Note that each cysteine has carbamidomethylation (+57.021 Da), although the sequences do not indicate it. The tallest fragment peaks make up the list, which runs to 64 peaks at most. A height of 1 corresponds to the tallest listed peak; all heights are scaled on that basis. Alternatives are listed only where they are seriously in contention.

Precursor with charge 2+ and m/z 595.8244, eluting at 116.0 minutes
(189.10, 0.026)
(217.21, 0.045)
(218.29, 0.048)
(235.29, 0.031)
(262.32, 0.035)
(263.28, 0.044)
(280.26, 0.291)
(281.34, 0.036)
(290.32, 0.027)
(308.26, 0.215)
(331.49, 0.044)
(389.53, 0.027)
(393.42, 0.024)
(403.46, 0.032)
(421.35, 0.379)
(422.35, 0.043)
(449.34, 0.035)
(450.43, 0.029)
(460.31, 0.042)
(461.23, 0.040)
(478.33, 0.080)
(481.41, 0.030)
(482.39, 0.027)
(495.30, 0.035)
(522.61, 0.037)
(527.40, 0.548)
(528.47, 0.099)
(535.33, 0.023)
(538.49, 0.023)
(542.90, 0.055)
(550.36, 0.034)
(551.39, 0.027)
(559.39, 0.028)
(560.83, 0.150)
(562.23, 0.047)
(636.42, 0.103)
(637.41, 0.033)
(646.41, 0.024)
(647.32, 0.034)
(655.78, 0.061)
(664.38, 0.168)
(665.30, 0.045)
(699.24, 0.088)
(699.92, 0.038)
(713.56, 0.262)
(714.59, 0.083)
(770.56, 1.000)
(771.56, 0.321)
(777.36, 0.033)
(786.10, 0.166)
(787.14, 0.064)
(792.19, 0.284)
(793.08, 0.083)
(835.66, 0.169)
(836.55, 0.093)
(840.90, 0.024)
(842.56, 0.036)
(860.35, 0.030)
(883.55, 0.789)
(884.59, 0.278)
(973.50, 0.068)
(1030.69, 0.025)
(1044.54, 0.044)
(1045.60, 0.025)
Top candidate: CFLGWPVLAK
Estimated confidence: 0.99
Runners-up: none found
Modifications: only the fixed ones
Precursor error: +2.1 ppm
Matched intensity: 70%
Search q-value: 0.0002
Order not shown by the fragments: P6-L8
Fragment ions:
- 218.29: y2
- 280.26: a2
- 290.32: b2-H2O
- 308.26: b2
- 393.42: a3
- 421.35: b3
- 422.35: b3+i
- 460.31: b4-H2O
- 478.33: b4
- 527.40: y5
- 528.47: y5+i
- 636.42: a5
- 646.41: b5-H2O
- 664.38: b5
- 665.30: b5+i
- 713.56: y6
- 714.59: y6+i
- 770.56: y7
- 771.56: y7+i
- 842.56: b7-H2O
- 883.55: y8
- 884.59: y8+i
- 973.50: b8
- 1030.69: y9
- 1044.54: b9
- 1045.60: b9+i

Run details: This sample is of Drosophila melanogaster origin. Larvae expressing UAS-Ihog-RFP or UAS-RFP (act-Gal4, Gal80ts, 18 h); RFP-Trap agarose immunoprecipitation; single SDS-PAGE gel slice, in-gel trypsin digestion; nanoLC C18 150 min gradient; LTQ-Orbitrap Velos DDA top20 CID. Experimental condition: material: whole larvae; genotype: act-Gal4, Gal80ts > UAS-Ihog-RFP; treatment: RFP-Trap pull-down of Ihog-RFP; time: 18 h transgene expression; extract: RFP-Trap immunoprecipitate. Digest: trypsin. For these measurements the instrument was LTQ Orbitrap Velos and fragmentation was done by CID. MS2 resolution: low (0.5 m/z tolerance).